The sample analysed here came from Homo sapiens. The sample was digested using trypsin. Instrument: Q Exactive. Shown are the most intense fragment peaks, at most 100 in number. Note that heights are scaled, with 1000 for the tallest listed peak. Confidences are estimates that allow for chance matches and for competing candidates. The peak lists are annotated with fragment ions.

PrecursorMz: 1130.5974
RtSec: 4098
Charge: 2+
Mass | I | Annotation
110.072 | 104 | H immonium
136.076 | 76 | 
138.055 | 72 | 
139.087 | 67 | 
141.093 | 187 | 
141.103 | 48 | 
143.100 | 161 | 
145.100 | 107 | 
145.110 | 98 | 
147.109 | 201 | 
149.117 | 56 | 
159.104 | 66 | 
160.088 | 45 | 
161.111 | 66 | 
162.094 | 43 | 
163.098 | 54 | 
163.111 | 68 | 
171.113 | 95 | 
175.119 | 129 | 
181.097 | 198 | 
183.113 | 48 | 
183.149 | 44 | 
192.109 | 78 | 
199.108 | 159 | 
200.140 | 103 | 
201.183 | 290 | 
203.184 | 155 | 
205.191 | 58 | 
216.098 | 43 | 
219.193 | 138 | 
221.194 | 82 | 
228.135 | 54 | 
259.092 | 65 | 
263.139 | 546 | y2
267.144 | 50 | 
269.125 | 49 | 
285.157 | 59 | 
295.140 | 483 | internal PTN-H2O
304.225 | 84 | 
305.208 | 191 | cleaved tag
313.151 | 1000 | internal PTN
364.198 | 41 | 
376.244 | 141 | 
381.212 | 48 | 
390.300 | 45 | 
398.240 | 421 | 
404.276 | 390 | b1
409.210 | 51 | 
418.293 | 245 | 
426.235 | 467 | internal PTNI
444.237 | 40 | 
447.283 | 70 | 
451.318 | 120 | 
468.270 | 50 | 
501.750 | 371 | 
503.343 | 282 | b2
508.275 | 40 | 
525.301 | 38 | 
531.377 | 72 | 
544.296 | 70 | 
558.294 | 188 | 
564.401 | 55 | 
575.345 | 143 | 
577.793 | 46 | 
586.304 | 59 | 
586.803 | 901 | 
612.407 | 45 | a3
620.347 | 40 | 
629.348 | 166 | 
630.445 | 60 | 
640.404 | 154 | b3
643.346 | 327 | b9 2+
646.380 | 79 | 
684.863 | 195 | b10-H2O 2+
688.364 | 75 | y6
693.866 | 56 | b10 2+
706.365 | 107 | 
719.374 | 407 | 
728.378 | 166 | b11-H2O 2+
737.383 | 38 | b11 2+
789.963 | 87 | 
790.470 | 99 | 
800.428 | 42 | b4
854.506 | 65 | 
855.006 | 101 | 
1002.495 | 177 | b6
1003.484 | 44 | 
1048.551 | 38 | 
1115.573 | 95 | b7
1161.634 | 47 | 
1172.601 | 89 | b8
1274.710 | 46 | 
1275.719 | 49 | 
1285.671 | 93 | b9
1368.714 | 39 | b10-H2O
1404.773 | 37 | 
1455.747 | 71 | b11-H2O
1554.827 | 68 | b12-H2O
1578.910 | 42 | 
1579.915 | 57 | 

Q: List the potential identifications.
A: (itraq8)-VVHC(cam)SDLGLTSVPTNIPF
Confidence: secure

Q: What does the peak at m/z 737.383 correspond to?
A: m/z: 737.383 | Ion: b11 2+ | Description: the first 11 residues (VVHCSDLGLTS), charge 2+

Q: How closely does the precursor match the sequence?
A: Computed m/z 1130.6011, giving -3.3 ppm error.

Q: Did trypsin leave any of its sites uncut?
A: No missed sites.

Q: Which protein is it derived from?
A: Asporin (ASPN, Q9BXN1), residues 85 to 102.